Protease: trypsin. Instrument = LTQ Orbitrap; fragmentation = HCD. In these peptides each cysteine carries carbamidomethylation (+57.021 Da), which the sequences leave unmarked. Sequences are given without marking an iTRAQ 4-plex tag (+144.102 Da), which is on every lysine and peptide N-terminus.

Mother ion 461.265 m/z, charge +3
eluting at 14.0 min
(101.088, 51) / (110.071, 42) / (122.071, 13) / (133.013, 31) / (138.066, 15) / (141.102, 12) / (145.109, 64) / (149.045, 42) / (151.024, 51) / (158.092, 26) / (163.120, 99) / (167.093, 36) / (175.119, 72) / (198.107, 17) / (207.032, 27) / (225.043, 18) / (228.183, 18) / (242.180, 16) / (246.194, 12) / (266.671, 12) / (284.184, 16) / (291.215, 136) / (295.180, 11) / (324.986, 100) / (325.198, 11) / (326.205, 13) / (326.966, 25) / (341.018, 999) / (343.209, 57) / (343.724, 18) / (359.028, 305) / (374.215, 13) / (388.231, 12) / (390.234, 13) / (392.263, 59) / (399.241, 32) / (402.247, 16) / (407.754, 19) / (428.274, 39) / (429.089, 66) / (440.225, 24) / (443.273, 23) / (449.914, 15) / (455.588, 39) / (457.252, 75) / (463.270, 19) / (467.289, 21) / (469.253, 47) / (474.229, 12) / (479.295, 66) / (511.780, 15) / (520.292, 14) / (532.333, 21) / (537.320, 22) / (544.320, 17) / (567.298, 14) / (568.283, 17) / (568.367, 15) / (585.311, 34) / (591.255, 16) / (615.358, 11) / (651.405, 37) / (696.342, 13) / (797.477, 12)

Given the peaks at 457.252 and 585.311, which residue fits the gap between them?
It works out to 128.059, which fits glutamine (Q) (residue mass 128.059).

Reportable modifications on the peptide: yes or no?
No reportable modification.

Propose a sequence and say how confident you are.
- RPLGTQQNPAR | 99%

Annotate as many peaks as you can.
145.109 intact tag
158.092 y_1-NH3
175.119 y_1
325.198 y_3-H2O
326.205 b_5-H2O++
343.209 y_3
390.234 b_6-H2O++
399.241 b_6++
440.225 y_4-NH3
455.588 parent-NH3+++
457.252 y_4
463.270 b_7++
511.780 b_8-NH3++
520.292 b_8++
568.283 y_5-NH3
568.367 b_4
585.311 y_5
651.405 b_5-H2O
696.342 y_6-NH3
797.477 b_6

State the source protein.
Collagen alpha-1(V) chain (COL5A1, P20908), residues 1627 to 1637.

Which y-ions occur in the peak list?
y1, y3, y4 and y5.